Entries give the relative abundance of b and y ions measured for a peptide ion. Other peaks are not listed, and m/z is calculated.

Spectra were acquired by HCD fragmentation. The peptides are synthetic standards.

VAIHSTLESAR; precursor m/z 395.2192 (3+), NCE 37
167.098 (20) [y3++]
171.113 (102) [b2]
175.119 (524) [y1]
246.156 (139) [y2]
288.161 (9) [y5++]
333.188 (616) [y3]
421.256 (64) [b4]
450.730 (207) [y8++]
462.231 (489) [y4]
508.288 (40) [b5]
575.315 (207) [y5]
609.336 (27) [b6]
676.362 (366) [y6]
763.394 (999) [y7]
900.453 (160) [y8]

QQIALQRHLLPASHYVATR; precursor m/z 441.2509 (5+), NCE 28
175.119 (30) [y1]
223.640 (5) [y4++]
257.124 (20) [b2]
276.167 (16) [y2]
305.171 (15) [y5++]
325.854 (7) [b8+++]
334.510 (184) [y9+++]
347.204 (134) [y3]
363.549 (12) [b9+++]
370.208 (6) [b3]
372.205 (7) [y10+++]
373.701 (78) [y6++]
401.244 (8) [b10+++]
417.217 (109) [y7++]
441.246 (115) [b4]
446.272 (200) [y4]
452.735 (118) [y8++]
488.278 (148) [b8++]
501.262 (999) [y9++]
507.620 (10) [y13+++]
544.820 (92) [b9++]
550.306 (45) [y14+++]
557.804 (48) [y10++]
588.001 (37) [y15+++]
601.362 (16) [b10++]
609.336 (180) [y5]
611.680 (66) [y16+++]
649.374 (9) [y17+++]
746.394 (37) [y6]
833.426 (63) [y7]
904.464 (37) [y8]
975.548 (8) [b8]
1001.516 (13) [y9]

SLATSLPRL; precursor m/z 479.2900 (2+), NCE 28
132.102 (26) [y1]
201.123 (502) [b2]
272.160 (124) [b3]
288.203 (5) [y2]
343.713 (15) [y6++]
373.208 (34) [b4]
379.232 (4) [y7++]
385.256 (172) [y3]
413.743 (5) [b8++]
435.774 (4) [y8++]
460.240 (2) [b5]
498.340 (102) [y4]
573.324 (13) [b6]
585.372 (371) [y5]
686.420 (506) [y6]
757.457 (999) [y7]
870.541 (3) [y8]